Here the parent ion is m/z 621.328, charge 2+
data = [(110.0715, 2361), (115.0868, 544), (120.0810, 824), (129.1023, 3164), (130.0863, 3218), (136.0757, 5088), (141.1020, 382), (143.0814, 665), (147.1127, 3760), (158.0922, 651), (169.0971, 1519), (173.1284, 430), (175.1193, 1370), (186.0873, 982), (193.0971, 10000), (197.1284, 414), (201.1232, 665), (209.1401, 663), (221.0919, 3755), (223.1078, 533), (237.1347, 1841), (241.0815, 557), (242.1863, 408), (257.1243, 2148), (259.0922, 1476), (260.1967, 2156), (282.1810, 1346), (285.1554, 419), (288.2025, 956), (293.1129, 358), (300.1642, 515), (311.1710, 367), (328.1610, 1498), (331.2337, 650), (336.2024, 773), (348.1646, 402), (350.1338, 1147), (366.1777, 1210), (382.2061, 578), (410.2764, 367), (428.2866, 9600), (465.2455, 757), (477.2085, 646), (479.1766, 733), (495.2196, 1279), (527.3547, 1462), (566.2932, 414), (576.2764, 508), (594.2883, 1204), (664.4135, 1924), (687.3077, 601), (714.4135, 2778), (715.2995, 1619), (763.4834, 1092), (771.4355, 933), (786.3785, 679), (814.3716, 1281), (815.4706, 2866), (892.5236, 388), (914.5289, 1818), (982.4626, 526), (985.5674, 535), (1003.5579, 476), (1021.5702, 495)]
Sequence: GYEEVHVPALK
Confidence in the match: 0.99
Molecular formula: C57H88N14O17; Monoisotopic mass: 1240.6452 Da; Cleavages seen: 9 of 10; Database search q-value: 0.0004; Precursor neutral mass: 1240.641 Da; Order not shown by the fragments: G1-Y2
Fragment matches: {"110.07": "immonium H", "129.10": "y1-H2O", "130.09": "y1-NH3", "136.08": "immonium Y", "141.10": "internal PA-CO", "147.11": "y1", "169.10": "internal PA", "193.10": "a2", "197.13": "internal VP", "209.14": "internal VH-CO", "221.09": "b2", "237.13": "internal VH", "241.08": "internal EE-H2O", "242.19": "y2-H2O", "259.09": "internal EE", "260.20": "y2", "282.18": "internal PAL", "293.11": "internal YE", "331.23": "y3", "336.20": "internal VHV", "348.16": "internal EVH-H2O", "350.13": "b3", "366.18": "internal EVH", "410.28": "y4-H2O", "428.29": "y4", "465.25": "internal EVHV", "479.18": "b4", "495.22": "internal EEVH", "527.35": "y5", "664.41": "y6", "687.31": "a6", "715.30": "b6", "763.48": "y7", "786.38": "a7", "814.37": "b7", "892.52": "y8", "982.46": "b9", "1003.56": "y9-H2O", "1021.57": "y9"}

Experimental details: Species listed for the study: Spodoptera frugiperda and Trichoplusia ni. Sample conditions: strain: Sf21; material: cells; extract: tryptic peptides, high pH reversed-phase prefractionated; method: MaxQuant Andromeda peak list, HCD FTMS. The protease here was trypsin. Note that fragments of known charge are reported as if singly charged.